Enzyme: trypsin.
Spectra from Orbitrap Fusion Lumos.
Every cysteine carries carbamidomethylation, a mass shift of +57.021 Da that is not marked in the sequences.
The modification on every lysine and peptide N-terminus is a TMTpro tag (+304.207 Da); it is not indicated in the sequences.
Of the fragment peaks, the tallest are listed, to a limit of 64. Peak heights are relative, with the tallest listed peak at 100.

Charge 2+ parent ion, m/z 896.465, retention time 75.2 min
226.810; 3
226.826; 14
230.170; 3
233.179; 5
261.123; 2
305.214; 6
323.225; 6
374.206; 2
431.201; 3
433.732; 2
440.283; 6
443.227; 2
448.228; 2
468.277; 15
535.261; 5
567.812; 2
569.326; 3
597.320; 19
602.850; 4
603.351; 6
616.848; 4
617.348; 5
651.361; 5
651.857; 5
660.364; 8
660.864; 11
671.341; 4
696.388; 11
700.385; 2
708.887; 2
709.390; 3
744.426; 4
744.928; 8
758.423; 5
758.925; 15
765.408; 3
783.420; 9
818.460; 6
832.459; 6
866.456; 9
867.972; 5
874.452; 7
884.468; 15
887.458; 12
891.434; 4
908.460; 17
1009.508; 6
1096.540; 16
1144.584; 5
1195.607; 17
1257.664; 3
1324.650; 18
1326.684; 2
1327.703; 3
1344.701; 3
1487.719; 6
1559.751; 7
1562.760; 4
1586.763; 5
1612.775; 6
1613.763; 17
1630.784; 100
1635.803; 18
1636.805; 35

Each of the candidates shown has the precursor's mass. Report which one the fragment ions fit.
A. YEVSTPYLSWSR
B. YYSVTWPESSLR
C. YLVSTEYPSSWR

Answer: A
Ion matches (b and y): 15 for A, 3 for B and 6 for C.

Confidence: secure, 99%
Identified fragments:
  597.320 b2
  1324.650 y11
  1195.607 y10
  908.460 y7
  1096.540 y9
  468.277 b1
  884.468 b5
  887.458 prec-H2O++
  696.388 b3
  866.456 b5-H2O
  783.420 b4
  1009.508 y8
  440.283 a1
  305.214 cleaved tag
  1144.584 b7
  535.261 y4
  891.434 y7-NH3
  1257.664 b8
  431.201 y3-NH3
  569.326 a2
  1344.701 b9
  765.408 b4-H2O
  1326.684 b9-H2O
  374.206 PYL internal
  448.228 y3